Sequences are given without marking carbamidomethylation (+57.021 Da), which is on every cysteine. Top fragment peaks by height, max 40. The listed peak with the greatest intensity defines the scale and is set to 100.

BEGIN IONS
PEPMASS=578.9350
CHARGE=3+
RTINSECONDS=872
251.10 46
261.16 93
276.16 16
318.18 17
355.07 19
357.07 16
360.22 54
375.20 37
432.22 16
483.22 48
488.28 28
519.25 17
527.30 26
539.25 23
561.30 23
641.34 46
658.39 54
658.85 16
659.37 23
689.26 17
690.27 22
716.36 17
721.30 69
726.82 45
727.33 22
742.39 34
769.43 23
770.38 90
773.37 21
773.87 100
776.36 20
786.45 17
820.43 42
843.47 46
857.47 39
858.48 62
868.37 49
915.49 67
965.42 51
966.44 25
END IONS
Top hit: ADRLANEPFSDQDEK (prob. 0.99)
Modified residues: none
Molecular formula: C72H111N21O29
Theoretical neutral mass: 1733.7857 Da
Precursor error: -1.4 ppm
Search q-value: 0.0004
Termini: one end was not made by the enzyme
Order not shown by the fragments: A1-A5, S10-D11, Q12-D13, E14-K15
Peak identities:
276.16	y2
483.22	y8^2
519.25	y4
527.30	b5
641.34	b6
690.27	int PFSDQD
721.30	y6
742.39	a7
770.38	b7
868.37	y7
965.42	y8

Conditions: Species: Myxococcus xanthus. The sample: material: cells; treatment: biotin 100 µM and cephalexin 35 µg/ml; time: 4 h; medium: 1% CTT liquid medium; extract: streptavidin enrichment of biotinylated proteins, on-bead tryptic digest. The digest was prepared with trypsin. Instrument: Orbitrap Exploris 480; fragmentation: HCD.